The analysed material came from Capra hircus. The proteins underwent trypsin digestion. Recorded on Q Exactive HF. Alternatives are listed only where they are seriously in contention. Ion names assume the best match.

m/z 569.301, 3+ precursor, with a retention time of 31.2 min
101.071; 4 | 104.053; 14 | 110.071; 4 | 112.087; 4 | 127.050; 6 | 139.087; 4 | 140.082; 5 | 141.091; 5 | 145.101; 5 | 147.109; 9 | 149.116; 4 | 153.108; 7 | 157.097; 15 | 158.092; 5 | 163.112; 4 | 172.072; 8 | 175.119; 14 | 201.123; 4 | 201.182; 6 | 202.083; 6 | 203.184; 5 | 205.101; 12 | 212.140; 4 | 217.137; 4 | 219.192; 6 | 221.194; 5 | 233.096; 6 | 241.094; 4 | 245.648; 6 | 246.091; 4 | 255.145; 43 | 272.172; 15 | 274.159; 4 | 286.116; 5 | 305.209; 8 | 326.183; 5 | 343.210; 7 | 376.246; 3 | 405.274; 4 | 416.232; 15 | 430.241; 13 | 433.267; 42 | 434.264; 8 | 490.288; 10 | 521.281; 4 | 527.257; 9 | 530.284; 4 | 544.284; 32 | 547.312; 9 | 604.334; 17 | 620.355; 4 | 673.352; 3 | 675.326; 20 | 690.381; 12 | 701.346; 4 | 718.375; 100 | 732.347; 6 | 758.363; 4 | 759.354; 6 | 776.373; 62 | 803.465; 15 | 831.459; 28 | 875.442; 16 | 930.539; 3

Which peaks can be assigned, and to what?
101.071: immonium Q
104.053: immonium M
112.087: immonium R-NH3
158.092: y1-NH3
172.072: internal GN
175.119: y1
201.123: internal VT
202.083: internal NS
205.101: internal TM-CO
233.096: internal TM
246.091: internal MN
255.145: y2-NH3
272.172: y2
286.116: internal GGGN
326.183: y3-NH3
343.210: y3
405.274: a1
430.241: y4
433.267: b1
490.288: b2
527.257: y5-NH3
530.284: b3-NH3
544.284: y5
547.312: b3
604.334: b4
675.326: y6
690.381: a5
701.346: b5-NH3
718.375: b5
758.363: y7-H2O
759.354: y7-NH3
776.373: y7
803.465: a6
831.459: b6
875.442: y8
930.539: b7

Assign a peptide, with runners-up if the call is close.
(itraq8)-QGGGNLVTMNSAPR (confidence 99%)